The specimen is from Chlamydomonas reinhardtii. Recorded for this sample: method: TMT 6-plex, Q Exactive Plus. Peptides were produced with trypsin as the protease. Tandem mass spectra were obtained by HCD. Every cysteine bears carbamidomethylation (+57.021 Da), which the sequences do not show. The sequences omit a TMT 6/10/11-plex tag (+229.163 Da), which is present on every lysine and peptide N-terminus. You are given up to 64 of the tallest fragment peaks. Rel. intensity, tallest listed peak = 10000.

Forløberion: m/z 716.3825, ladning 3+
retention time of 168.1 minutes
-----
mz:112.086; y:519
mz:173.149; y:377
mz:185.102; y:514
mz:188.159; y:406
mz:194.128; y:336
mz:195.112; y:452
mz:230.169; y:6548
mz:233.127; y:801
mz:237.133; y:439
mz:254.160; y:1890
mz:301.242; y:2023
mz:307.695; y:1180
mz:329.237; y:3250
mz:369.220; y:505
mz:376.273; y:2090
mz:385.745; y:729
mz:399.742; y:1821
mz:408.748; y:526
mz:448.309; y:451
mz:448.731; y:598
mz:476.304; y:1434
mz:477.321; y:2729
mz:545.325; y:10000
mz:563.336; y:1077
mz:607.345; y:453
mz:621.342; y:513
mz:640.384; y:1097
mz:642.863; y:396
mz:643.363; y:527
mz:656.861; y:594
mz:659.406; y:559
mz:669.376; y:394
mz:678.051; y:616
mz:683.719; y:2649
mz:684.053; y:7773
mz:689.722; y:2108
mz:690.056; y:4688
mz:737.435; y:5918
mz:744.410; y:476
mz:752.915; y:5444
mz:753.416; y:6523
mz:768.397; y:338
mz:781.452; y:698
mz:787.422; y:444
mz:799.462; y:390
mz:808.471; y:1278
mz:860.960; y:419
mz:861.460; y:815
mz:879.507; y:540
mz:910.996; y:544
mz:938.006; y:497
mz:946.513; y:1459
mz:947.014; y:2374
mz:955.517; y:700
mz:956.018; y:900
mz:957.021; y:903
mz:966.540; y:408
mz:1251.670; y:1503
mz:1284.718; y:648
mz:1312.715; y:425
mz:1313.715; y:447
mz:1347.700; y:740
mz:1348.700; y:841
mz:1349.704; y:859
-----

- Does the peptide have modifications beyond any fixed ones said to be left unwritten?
  Yes. Reportable: phosphorylation on S3.

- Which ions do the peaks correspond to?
  376.27 [y_1 +K]; 477.32 [y_2 +T]; 640.38 [y_3 +Y]; 737.44 [y_4 +P]; 369.22 [y_4(2+)]; 808.47 [y_5 +A]; 879.51 [y_6 +A]; 966.54 [y_7 +S]; 1251.67 [y_10 +PST]; 752.92 [y_12(2+) +PR]; 329.24 [b_1 +V]; 476.30 [b_2 +F]; 448.73 [b_5(2+) +S[Phospho]PR]; 787.42 [y_13-H3PO4(2+)]; 860.96 [y_14-H3PO4(2+)]; 545.33 [b_3-H3PO4]; 399.74 [b_5-H3PO4(2+)]; 621.34 [b_10-H3PO4(2+)]; 1312.72 [b_11-H3PO4]; 656.86 [b_11-H3PO4(2+)]; 301.24 [a_1]; 448.31 [a_2]; 683.72 [precursor-H3PO4(3+)]; 254.16 [int(PR)]; 112.09 [imm(R-NH3)]; 230.17 [tag ion]; 753.42 [y_12(2+)+i]; 861.46 [y_14-H3PO4(2+)+i]; 1313.72 [b_11-H3PO4+i]

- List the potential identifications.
  VFS[Phospho]PRPSTSAAPYTK (almost certain, 99%)

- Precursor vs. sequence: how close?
  Calculated m/z: 716.3816; error: +1.3 ppm.